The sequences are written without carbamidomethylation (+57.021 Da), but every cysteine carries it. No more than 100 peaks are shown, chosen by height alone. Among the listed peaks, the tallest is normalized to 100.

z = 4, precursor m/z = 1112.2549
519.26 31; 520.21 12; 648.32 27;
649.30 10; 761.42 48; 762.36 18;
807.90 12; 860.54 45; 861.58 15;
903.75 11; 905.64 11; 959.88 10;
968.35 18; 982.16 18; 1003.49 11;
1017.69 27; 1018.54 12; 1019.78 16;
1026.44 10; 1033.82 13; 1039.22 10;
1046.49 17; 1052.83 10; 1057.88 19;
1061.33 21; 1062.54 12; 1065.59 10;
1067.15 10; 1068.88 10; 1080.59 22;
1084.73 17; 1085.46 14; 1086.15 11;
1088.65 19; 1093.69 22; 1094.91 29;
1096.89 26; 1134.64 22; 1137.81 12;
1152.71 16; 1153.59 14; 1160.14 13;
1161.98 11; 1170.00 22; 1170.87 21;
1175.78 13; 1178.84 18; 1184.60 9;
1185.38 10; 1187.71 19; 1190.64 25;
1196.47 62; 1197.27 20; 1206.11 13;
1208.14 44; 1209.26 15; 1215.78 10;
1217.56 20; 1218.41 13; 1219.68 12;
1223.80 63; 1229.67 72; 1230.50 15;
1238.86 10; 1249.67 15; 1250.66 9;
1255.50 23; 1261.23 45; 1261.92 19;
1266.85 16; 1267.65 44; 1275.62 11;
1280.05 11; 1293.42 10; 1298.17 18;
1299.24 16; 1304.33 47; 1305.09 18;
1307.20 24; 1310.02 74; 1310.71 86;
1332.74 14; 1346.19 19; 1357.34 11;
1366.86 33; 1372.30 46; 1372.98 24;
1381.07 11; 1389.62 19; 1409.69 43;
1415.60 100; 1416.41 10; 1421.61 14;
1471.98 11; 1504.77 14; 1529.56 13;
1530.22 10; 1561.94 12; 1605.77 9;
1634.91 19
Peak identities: 519.26 = y4 | 648.32 = y5 | 761.42 = y6 | 860.54 = y7 | 1046.49 = y8 | 1275.62 = y10 | 1332.74 = y11 | 1389.62 = y12 | 1504.77 = y13 | 1605.77 = y14 | 1065.59 = b8 | 1152.71 = b9 | 1249.67 = b10 | 903.75 = b15 2+ | 1017.69 = b17 2+ | 1061.33 = b18 2+ | 1096.89 = b19 2+ | 1170.00 = b20 2+ | 1357.34 = b24 2+ | 1471.98 = b26 2+ | 1529.56 = b27 2+ | 1196.47 = b32 3+ | 1229.67 = b33 3+ | 1310.02 = b35 3+ | 1372.30 = b36 3+ | 520.21 = y4 isotope | 649.30 = y5 isotope | 762.36 = y6 isotope | 861.58 = y7 isotope | 1153.59 = b9 isotope | 1250.66 = b10 isotope
Rank 1: WLHSHLYQSPLSNNQEVSAFGTDTQTDGGDNWVLEWEGK [0.99]
Modifications: none | Calculated monoisotopic mass: 4445.0261 Da | Mass error: -8.0 ppm | Bonds covered: 20 of 38 | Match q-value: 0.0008 | Organism: Chlamydomonas reinhardtii | Order taken from the database: W1-Q8, L11-Q15, E16-V17, G21-T24, D30-N31, E37-K39

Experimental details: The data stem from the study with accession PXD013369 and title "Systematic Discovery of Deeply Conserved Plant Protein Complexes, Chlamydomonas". Sample origin: Chlamydomonas reinhardtii. Peptides were produced with trypsin as the protease. The fragment scans are low resolution (about ±0.5 m/z).